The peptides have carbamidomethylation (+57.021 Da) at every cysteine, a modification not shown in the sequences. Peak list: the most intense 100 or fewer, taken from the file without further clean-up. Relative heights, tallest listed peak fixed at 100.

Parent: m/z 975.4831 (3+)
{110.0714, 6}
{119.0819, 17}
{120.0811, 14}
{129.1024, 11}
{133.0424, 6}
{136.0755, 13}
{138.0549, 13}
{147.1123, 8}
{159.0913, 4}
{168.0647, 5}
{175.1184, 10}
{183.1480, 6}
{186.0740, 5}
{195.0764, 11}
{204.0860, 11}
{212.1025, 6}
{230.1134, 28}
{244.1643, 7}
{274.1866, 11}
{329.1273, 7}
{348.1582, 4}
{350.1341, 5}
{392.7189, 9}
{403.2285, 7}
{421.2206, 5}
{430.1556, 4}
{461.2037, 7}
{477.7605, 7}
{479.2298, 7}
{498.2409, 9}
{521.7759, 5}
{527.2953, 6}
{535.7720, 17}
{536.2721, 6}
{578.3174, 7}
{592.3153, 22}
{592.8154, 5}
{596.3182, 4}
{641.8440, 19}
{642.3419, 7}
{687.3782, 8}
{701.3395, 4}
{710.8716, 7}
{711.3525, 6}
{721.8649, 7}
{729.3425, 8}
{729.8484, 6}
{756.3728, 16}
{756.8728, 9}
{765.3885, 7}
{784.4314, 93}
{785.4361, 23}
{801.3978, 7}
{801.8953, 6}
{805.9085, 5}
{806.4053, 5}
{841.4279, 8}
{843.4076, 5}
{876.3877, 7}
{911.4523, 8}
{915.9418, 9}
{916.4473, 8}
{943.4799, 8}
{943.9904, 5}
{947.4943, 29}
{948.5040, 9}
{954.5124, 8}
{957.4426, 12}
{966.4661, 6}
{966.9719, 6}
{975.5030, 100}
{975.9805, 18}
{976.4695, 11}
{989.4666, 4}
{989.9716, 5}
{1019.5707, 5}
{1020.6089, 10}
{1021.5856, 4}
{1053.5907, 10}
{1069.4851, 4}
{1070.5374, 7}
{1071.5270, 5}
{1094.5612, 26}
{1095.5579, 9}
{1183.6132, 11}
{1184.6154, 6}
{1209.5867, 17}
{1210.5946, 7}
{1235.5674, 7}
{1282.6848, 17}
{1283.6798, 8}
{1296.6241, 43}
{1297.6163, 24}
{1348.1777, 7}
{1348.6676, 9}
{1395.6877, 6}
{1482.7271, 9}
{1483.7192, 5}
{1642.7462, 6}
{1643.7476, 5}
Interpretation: TQPLEHHNLLVCSVSDFYPGNIEVR [near certain]
Molecular formula: C129H198N36O40S | Calculated mass: 2923.4287 Da | Matched intensity: 60% | Cleavages seen: 17 of 24 | Observed mass: 2923.427 Da | Residues whose order the peaks leave open: T1-Q2, P3-H7, G20-I22
Interpreted peaks:
784.4314 y7
1296.6241 y11
947.4943 y8
230.1134 b2
1094.5612 y9
1297.6163 y11 M+1
785.4361 y7 M+1
592.3153 b10++
641.8440 b11++
1209.5867 y10
535.7720 b9++
1282.6848 b11
756.3728 b13-H2O++
120.0811 immonium F
136.0755 immonium Y
957.4426 b8
274.1866 y2
1183.6132 b10
175.1184 y1
948.5040 y8 M+1
756.8728 b13-H2O++ M+1
1095.5579 y9 M+1
915.9418 b16++
1482.7271 y13
392.7189 y7++
916.4473 b16++ M+1
1283.6798 b11 M+1
687.3782 y6
642.3419 b11++ M+1
1348.1777 y23++
479.2298 b8++
403.2285 y3
721.8649 b12++
1210.5946 y10 M+1
1070.5374 b9
765.3885 b13++
1184.6154 b10 M+1
536.2721 b9++ M+1
1642.7462 y14
110.0714 immonium H
212.1025 b2-H2O
1395.6877 y12
133.0424 immonium C(cam)
843.4076 b7
592.8154 b10++ M+1
350.1341 int. SDF
806.4053 b14-H2O++ M+1
1643.7476 y14 M+1
1483.7192 y13 M+1
989.9716 b17++ M+1
805.9085 b14-H2O++
989.4666 b17++

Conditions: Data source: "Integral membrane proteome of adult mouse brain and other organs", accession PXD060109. Biological source: Mus musculus. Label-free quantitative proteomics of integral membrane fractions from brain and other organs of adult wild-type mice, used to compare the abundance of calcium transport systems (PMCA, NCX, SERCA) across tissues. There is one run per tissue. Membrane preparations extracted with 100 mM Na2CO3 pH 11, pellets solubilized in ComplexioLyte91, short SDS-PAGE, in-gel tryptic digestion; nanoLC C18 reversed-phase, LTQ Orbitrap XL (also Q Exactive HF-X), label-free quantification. Sample conditions: genotype: wild type; material: intestine; extract: integral membrane fraction (carbonate-extracted); time: adult. Proteins were proteolysed with trypsin.